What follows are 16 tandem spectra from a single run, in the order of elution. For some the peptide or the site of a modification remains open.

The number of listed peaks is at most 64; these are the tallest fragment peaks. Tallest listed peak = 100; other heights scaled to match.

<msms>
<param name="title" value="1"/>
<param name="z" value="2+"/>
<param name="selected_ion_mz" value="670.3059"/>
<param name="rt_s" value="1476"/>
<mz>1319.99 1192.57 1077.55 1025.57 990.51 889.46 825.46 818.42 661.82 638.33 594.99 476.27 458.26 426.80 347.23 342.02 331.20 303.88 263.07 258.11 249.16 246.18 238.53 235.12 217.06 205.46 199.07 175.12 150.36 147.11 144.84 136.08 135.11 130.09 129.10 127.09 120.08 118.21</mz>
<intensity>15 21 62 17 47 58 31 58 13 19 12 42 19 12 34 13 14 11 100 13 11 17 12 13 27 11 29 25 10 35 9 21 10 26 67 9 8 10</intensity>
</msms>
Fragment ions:
| m/z | ion |
|---|---|
| 147.11 | y1 +K |
| 246.18 | y2 +V |
| 476.27 | y4 +E(+14.02)S |
| 818.42 | y7 +NEV |
| 889.46 | y8 +A |
| 990.51 | y9 +T |
| 1077.55 | y10 +S |
| 1192.57 | y11 +D |
| 263.07 | b2 +M(+15.99)D |
| 129.10 | y1-18 |
| 130.09 | y1-17 |
| 458.26 | y4-18 |
| 199.07 | b2-64 |
Best candidate: M(+15.99)DSTANEVE(+14.02)SVK (tentative, 50%)
Precursor neutral mass: 1338.597 Da

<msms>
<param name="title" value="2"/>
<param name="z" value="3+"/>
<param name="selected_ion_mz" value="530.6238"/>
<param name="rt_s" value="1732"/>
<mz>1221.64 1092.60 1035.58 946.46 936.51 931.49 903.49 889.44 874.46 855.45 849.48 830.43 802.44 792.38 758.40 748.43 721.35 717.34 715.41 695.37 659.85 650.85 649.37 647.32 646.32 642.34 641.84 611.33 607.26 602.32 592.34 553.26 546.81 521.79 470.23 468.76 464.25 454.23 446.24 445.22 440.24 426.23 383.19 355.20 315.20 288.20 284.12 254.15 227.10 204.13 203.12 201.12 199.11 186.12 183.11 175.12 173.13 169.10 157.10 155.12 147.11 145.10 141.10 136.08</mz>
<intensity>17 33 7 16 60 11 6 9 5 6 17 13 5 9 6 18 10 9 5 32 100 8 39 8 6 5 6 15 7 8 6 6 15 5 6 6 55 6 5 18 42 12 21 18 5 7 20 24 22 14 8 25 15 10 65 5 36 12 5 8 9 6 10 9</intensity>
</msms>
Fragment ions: none
Best candidate: unknown
Precursor neutral mass: 1588.850 Da

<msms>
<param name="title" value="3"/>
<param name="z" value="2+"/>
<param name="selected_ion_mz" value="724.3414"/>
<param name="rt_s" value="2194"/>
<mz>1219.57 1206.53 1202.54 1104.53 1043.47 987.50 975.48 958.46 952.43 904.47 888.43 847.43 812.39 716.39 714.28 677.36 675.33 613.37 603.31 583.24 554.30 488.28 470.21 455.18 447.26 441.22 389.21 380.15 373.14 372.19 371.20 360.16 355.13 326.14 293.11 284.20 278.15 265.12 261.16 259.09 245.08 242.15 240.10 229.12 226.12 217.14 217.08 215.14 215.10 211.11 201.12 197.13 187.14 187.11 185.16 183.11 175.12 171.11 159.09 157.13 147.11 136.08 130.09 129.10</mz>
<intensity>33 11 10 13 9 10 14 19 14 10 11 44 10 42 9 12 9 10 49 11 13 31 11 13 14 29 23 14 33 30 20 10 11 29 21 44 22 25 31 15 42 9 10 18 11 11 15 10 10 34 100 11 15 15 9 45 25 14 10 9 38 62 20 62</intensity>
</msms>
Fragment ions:
| m/z | ion |
|---|---|
| 147.11 | y1 +K |
| 261.16 | y2 +N |
| 389.21 | y3 +Q |
| 488.28 | y4 +V |
| 603.31 | y5 +N(+0.98) |
| 716.39 | y6 +L |
| 847.43 | y7 +M |
| 1104.53 | y9 +EQ |
| 1219.57 | y10 +D |
| 229.12 | b2 +EV |
| 129.10 | y1-18 |
| 130.09 | y1-17 |
| 371.20 | y3-18 |
| 372.19 | y3-17 |
| 958.46 | y8-17 |
| 1202.54 | y10-17 |
| 211.11 | b2-18 |
| 326.14 | b3-18 |
| 455.18 | b4-18 |
| 201.12 | a2 |
| 187.11 | int. VD-28 |
| 215.10 | int. VD |
| 217.08 | int. DE-28 |
| 245.08 | int. DE |
| 355.13 | int. DEQ-18 |
| 360.16 | int. MLN(+0.98) |
| 373.14 | int. DEQ |
Best candidate: EVDEQMLN(+0.98)VQNK (fair, 65%); EVDEQMIN(+0.98)VQNK (speculative, 35%)
Precursor neutral mass: 1446.668 Da

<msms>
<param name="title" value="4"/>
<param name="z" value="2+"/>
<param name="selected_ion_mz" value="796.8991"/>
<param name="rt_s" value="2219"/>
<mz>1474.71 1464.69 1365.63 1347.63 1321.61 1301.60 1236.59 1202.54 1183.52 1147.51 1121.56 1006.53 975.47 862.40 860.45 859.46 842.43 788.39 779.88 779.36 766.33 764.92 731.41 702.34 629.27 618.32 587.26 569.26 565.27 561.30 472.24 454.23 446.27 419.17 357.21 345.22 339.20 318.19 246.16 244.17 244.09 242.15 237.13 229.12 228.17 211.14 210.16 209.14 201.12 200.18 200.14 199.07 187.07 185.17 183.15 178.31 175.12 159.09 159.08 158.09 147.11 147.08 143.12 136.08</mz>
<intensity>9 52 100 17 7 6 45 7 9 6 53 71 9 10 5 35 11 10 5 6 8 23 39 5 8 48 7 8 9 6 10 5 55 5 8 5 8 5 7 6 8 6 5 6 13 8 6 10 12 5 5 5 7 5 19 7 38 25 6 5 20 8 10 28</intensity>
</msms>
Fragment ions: none
Best candidate: no reliable match
Precursor neutral mass: 1591.784 Da

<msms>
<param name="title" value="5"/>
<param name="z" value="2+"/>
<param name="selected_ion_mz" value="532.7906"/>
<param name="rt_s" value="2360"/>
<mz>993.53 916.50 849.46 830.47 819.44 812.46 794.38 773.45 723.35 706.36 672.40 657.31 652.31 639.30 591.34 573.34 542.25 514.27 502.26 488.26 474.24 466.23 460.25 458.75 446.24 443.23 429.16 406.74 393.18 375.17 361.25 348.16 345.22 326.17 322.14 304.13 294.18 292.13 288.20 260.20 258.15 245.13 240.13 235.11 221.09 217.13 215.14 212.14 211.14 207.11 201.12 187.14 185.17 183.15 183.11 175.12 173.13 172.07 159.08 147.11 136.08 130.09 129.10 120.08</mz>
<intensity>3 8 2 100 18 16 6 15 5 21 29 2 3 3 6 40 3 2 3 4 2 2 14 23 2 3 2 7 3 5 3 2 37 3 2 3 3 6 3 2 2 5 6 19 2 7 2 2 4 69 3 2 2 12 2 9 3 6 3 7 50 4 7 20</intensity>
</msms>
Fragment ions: none
Best candidate: unknown
Precursor neutral mass: 1063.567 Da

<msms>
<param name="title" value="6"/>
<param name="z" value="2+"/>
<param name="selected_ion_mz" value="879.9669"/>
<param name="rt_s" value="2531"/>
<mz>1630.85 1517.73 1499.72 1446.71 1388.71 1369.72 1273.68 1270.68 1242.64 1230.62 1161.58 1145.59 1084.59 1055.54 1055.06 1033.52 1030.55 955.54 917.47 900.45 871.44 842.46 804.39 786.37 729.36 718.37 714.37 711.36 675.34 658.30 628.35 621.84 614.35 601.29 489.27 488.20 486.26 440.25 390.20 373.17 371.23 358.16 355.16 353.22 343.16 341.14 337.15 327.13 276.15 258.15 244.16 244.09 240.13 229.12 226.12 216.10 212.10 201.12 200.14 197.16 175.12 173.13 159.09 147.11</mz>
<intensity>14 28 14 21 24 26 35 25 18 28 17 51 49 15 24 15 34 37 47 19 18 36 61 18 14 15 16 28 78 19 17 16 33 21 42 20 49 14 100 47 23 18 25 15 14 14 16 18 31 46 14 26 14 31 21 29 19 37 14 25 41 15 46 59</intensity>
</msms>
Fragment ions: none
Best candidate: no peptide assigned
Precursor neutral mass: 1757.919 Da

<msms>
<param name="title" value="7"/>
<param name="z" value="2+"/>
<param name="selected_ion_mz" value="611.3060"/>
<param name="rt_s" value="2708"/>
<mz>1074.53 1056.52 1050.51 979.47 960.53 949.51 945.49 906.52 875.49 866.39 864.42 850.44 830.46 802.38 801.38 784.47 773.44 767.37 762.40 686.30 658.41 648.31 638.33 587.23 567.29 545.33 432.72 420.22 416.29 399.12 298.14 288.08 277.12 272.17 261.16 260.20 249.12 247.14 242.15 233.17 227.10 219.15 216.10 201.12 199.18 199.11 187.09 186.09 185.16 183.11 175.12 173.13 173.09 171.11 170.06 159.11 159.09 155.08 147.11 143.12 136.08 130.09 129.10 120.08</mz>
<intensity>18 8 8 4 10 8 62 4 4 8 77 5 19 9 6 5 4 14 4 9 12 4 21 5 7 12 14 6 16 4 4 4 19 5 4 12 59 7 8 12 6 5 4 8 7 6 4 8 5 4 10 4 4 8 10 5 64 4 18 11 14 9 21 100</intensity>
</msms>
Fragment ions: none
Best candidate: no reliable match
Precursor neutral mass: 1220.597 Da

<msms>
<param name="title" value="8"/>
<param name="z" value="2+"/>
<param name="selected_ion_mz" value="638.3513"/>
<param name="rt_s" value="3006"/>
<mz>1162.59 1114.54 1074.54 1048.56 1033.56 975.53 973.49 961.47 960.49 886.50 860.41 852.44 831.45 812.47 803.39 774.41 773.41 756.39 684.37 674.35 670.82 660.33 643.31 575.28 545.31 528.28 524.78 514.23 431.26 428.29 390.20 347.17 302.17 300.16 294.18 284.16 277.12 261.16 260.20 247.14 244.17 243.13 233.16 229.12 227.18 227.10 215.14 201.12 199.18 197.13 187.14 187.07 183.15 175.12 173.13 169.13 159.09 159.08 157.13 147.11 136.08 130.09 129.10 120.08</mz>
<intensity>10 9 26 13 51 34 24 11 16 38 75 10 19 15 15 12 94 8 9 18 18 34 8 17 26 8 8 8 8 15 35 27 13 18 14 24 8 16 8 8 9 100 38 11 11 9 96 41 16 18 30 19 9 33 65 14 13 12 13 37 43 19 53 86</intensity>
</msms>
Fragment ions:
| m/z | ion |
|---|---|
| 147.11 | y1 +K |
| 260.20 | y2 +L |
| 431.26 | y4 +GN |
| 545.31 | y5 +N |
| 674.35 | y6 +Q(+0.98) |
| 886.50 | y8 +VL |
| 1033.56 | y9 +F |
| 1162.59 | y10 +E |
| 243.13 | b2 +LE |
| 390.20 | b3 +F |
| 129.10 | y1-18 |
| 130.09 | y1-17 |
| 528.28 | y5-17 |
| 215.14 | a2 |
| 120.08 | immonium F |
Best candidate: LEFVLQ(+0.98)NGNLK (good, 85%); LEFVLQN(+0.98)GNLK (speculative, 10%)
Formula: C58H94N14O18 | Share of listed intensity explained: 37% | Precursor neutral mass: 1274.688 Da

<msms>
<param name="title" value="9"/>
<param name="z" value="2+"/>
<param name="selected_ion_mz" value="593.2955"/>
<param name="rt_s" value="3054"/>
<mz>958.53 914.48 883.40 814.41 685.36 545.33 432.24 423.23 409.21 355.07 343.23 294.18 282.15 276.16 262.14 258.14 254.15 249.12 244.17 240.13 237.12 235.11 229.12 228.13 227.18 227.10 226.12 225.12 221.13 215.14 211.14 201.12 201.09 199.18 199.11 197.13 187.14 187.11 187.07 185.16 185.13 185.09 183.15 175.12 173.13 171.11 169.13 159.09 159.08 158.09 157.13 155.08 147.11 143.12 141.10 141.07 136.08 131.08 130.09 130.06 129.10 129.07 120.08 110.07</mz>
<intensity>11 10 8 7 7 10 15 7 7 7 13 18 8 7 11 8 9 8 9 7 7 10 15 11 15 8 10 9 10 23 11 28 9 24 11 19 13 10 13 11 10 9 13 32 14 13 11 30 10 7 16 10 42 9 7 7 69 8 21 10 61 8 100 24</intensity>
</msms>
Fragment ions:
| m/z | ion |
|---|---|
| 147.11 | y1 +K |
| 294.18 | y2 +F |
| 409.21 | y3 +D |
| 685.36 | y5 +LY |
| 814.41 | y6 +E |
| 187.07 | b2 +EG |
| 129.10 | y1-18 |
| 130.09 | y1-17 |
| 282.15 | b3-18 |
| 159.08 | a2 |
| 120.08 | immonium F |
| 136.08 | immonium Y |
Best candidate: EGLAELYDFK with an M+1 precursor (firm, 99%)
Formula: C55H81N11O18 | Share of listed intensity explained: 36% | Precursor neutral mass: 1184.576 Da (M+1 peak)

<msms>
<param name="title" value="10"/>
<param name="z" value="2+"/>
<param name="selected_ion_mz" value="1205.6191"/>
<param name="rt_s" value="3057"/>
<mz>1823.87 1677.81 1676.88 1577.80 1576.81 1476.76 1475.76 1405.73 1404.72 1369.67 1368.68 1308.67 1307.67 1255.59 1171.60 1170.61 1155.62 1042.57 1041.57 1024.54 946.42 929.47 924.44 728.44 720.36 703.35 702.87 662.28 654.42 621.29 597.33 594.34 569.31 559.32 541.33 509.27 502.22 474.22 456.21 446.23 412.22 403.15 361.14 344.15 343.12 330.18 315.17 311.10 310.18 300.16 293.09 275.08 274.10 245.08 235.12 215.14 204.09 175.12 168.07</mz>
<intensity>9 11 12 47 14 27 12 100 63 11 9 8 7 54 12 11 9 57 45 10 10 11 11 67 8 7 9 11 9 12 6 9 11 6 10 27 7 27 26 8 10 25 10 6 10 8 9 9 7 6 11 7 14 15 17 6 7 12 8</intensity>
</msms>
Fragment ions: none
Best candidate: unidentified
Precursor neutral mass: 2409.224 Da

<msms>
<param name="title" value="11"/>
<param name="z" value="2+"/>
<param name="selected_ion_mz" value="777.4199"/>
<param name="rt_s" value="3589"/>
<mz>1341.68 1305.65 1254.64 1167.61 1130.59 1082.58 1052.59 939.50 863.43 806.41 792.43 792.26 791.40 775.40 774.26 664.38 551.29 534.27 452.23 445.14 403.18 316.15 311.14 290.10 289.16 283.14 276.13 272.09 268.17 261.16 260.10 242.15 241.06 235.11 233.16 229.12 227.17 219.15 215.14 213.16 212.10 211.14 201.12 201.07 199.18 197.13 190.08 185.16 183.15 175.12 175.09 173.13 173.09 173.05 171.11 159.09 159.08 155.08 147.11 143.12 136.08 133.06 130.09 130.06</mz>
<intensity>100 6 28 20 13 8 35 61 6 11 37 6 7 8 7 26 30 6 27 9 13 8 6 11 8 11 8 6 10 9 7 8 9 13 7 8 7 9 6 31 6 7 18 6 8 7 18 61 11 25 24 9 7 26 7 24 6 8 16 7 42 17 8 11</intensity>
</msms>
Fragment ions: none
Best candidate: none found
Precursor neutral mass: 1552.825 Da

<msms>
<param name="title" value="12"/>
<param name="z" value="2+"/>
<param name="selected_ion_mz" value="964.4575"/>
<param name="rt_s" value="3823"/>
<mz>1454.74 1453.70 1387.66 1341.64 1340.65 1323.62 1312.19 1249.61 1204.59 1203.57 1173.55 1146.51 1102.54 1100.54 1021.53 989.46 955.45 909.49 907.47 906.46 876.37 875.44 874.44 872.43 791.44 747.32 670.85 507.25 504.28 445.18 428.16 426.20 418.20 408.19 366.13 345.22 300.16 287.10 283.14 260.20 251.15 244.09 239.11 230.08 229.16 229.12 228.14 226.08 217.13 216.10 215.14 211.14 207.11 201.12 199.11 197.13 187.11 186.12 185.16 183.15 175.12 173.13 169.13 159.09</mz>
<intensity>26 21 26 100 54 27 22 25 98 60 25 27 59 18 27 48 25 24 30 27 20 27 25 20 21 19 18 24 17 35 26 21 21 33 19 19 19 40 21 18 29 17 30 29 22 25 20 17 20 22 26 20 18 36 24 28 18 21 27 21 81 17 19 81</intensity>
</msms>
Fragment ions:
| m/z | ion |
|---|---|
| 175.12 | y1 +R |
| 418.20 | y3 +NE |
| 747.32 | y6 +EAE |
| 876.37 | y7 +E |
| 989.46 | y8 +L |
| 1102.54 | y9 +L |
| 1203.57 | y10 +T |
| 1340.65 | y11 +H |
| 230.08 | b2 +DN |
| 287.10 | b3 +G |
| 1323.62 | y11-17 |
| 159.09 | immonium W |
| 1341.64 | y11 13C |
Best candidate: DNGWIHTLLEEAENER with an M+2 precursor (firm, 99%)
Formula: C82H124N24O30 | Share of listed intensity explained: 34% | Precursor neutral mass: 1926.900 Da (M+2 peak)

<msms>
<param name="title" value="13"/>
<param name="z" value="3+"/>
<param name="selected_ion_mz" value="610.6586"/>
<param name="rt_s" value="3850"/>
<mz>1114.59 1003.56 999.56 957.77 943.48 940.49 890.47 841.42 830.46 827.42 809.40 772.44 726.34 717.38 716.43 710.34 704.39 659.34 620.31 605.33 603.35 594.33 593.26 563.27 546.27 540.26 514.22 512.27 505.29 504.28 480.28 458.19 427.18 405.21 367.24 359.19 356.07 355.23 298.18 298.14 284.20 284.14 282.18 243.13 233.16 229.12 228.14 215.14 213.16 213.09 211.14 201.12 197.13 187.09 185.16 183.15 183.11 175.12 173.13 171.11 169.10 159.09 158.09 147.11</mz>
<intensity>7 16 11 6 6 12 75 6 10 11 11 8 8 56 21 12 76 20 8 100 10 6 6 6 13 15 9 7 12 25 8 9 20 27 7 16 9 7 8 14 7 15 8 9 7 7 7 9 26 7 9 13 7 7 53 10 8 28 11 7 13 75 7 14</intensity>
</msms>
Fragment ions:
| m/z | ion |
|---|---|
| 175.12 | y1 +R |
| 405.21 | y3 +TE |
| 504.28 | y4 +V |
| 605.33 | y5 +T |
| 704.39 | y6 +V |
| 890.47 | y7 +W |
| 809.40 | y14^2 |
| 213.16 | b2 +LV |
| 841.42 | b8 |
| 940.49 | b9 +V |
| 158.09 | y1-17 |
| 1114.59 | y9-18 |
| 480.28 | b5-18 |
| 185.16 | a2 |
| 169.10 | int. PA |
| 173.13 | int. VT-28 |
| 183.11 | int. VT-18 |
| 201.12 | int. VT |
| 215.14 | int. E(+14.02)V-28 |
| 243.13 | int. E(+14.02)V |
| 298.14 | int. PAE |
| 540.26 | int. PAEE(+14.02)V |
| 726.34 | int. PAEE(+14.02)VW |
| 159.09 | immonium W |
Best candidate: LVTSPAEE(+14.02)VWVTVTER (tentative, 40%); LVTSPAE(+14.02)EVWVTVTER (speculative, 15%)
Precursor neutral mass: 1828.954 Da

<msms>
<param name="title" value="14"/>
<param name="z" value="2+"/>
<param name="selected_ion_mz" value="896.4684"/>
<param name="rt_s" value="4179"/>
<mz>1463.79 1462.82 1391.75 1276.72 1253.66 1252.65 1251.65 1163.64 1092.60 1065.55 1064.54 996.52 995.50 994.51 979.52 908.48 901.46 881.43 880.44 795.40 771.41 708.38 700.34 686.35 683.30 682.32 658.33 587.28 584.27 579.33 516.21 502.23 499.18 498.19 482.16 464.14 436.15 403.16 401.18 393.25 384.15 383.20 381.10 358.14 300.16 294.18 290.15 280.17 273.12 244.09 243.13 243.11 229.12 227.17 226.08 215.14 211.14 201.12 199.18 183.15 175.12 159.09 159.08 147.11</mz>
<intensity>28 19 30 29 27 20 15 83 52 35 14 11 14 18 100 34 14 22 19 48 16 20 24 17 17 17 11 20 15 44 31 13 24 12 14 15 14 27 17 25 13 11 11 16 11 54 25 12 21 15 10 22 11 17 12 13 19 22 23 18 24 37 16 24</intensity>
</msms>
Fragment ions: none
Best candidate: no confident match
Precursor neutral mass: 1790.922 Da

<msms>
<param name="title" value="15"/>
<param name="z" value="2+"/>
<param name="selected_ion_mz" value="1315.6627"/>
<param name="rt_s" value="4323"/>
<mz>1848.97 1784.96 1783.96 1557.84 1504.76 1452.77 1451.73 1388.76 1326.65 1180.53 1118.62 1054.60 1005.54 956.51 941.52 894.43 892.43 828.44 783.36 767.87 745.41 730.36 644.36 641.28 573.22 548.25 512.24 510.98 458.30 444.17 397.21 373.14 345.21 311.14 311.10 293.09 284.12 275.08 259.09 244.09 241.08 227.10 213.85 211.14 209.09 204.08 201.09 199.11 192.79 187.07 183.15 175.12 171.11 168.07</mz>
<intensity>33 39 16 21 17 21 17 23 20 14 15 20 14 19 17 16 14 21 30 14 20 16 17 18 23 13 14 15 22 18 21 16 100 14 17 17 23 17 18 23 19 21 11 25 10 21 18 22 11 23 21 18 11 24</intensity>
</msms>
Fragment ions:
| m/z | ion |
|---|---|
| 345.21 | y3 +PTK |
| 458.30 | y4 +I |
| 644.36 | y6 +GE |
| 745.41 | y7 +T |
| 892.43 | y8 +M(+15.99) |
| 1005.54 | y9 +L |
| 1118.62 | y10 +L |
| 187.07 | b2 +AD |
| 244.09 | b3 +G |
| 444.17 | b5 +GE(+14.02) |
| 573.22 | b6 +E |
| 783.36 | b8 +PL |
| 1783.96 | y16-64 |
| 284.12 | int. PEG |
| 373.14 | int. DGGE(+14.02) |
| 397.21 | int. LPEG |
Best candidate: ADGGE(+14.02)EPLPEGIFWLLM(+15.99)TGEIPTK (tentative, 55%); AD(+14.02)GGEEPLPEGIFWLLM(+15.99)TGEIPTK (speculative, 30%)
Precursor neutral mass: 2629.311 Da

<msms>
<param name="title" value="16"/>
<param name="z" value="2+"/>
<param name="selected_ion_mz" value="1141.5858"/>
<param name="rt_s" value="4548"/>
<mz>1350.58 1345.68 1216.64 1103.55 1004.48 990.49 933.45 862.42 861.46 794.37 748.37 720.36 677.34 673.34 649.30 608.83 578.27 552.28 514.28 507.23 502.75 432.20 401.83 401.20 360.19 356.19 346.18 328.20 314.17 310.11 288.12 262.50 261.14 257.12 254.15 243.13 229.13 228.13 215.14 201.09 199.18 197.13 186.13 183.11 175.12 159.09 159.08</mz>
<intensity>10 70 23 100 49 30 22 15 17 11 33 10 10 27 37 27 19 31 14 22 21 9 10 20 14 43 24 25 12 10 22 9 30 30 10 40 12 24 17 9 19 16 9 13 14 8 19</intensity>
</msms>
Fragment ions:
| m/z | ion |
|---|---|
| 261.14 | y2 +LE |
| 228.13 | b3 +VGA |
| 356.19 | b5 +GA |
| 933.45 | b10 |
| 1004.48 | b11 +A |
| 1103.55 | b12 +V |
| 1216.64 | b13 +L |
| 1345.68 | b14 +E |
| 243.13 | y2-18 |
| 328.20 | a5 |
| 257.12 | int. GAGA |
| 288.12 | int. SAE |
| 314.17 | int. AEI |
| 360.19 | int. PVY |
| 401.20 | int. LSAE |
| 507.23 | int. PVYM(+15.99) |
| 578.27 | int. PVYM(+15.99)A |
| 649.30 | int. PVYM(+15.99)AA |
Best candidate: VGAGAPVYM(+15.99)AAVLEYLSAEILE (good, 90%)
Formula: C104H164N22O33S | Share of listed intensity explained: 56% | Precursor neutral mass: 2281.157 Da | Termini: one end was not made by the enzyme

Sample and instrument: Proteins were subjected to digestion with trypsin. Instrument = Orbitrap Fusion Lumos.